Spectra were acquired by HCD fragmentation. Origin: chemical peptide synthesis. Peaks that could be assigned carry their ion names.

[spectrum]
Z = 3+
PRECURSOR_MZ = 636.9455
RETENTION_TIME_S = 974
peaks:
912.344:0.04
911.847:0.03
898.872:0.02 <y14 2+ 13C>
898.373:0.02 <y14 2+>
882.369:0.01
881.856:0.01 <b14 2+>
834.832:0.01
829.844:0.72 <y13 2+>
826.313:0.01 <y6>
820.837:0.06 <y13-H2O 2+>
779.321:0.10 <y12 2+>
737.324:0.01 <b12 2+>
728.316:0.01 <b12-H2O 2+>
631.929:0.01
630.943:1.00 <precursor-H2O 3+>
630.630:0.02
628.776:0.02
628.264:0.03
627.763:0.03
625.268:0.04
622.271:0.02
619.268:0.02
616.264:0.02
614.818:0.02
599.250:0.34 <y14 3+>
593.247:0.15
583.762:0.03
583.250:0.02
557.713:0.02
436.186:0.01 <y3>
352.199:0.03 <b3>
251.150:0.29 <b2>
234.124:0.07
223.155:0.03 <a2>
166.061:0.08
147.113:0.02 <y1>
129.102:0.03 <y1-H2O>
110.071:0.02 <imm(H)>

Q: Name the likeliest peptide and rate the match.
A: IHTGERPYEC[Carbamidomethyl]TEC[Carbamidomethyl]EK
Conf.: near certain